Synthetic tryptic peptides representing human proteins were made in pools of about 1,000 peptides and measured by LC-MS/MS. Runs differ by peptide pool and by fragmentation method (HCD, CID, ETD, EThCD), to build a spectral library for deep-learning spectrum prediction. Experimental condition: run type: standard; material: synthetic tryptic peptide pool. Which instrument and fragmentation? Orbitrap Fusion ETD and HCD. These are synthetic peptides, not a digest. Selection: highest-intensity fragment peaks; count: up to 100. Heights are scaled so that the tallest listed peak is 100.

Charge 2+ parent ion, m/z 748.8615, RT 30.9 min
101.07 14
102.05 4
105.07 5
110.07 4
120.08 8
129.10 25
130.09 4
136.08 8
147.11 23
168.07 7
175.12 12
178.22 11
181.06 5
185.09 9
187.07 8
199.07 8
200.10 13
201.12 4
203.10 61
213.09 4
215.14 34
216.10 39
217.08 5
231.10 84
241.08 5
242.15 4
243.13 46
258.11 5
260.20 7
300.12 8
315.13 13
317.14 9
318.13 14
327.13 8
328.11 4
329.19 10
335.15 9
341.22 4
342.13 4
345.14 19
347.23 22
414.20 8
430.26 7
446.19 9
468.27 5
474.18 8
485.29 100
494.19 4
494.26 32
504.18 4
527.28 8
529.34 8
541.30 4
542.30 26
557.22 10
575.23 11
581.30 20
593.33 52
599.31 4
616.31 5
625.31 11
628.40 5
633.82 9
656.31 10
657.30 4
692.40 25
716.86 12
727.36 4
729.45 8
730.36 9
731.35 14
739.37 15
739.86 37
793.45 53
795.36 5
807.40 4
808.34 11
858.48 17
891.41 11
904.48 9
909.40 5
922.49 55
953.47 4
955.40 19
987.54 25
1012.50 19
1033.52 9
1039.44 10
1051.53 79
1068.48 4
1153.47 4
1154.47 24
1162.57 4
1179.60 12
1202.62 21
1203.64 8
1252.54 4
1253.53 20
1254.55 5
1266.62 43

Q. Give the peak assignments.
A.
- 147.11: y(1) +K
- 260.20: y(2) +L
- 347.23: y(3) +S
- 494.26: y(4) +M(ox)
- 593.33: y(5) +V
- 692.40: y(6) +V
- 793.45: y(7) +T
- 922.49: y(8) +E
- 1051.53: y(9) +E
- 1179.60: y(10) +Q
- 1266.62: y(11) +S
- 633.82: y(11)++
- 231.10: b(2) +TE
- 318.13: b(3) +S
- 446.19: b(4) +Q
- 575.23: b(5) +E
- 129.10: y(1)-H2O
- 130.09: y(1)-NH3
- 430.26: y(4)-CH4SO
- 529.34: y(5)-CH4SO
- 628.40: y(6)-CH4SO
- 729.45: y(7)-CH4SO
- 858.48: y(8)-CH4SO
- 904.48: y(8)-H2O
- 987.54: y(9)-CH4SO
- 1033.52: y(9)-H2O
- 1162.57: y(10)-NH3
- 581.30: y(10)-H2O++
- 1202.62: y(11)-CH4SO
- 213.09: b(2)-H2O
- 300.12: b(3)-H2O
- 557.22: b(5)-H2O
- 203.10: a(2)
- 716.86: p-CH4SO++
- 739.86: p-H2O++
- 199.07: int. ES-H2O
- 201.12: int. TV
- 216.10: int. SQ
- 217.08: int. ES
- 258.11: int. QE
- 327.13: int. ESQ-H2O
- 345.14: int. ESQ
- 474.18: int. ESQE
- 101.07: immonium Q
- 102.05: immonium E
- 1203.64: y(11)-CH4SO 13C

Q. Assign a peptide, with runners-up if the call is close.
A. TESQEETVVM(ox)SLK
Confidence: firm, 99%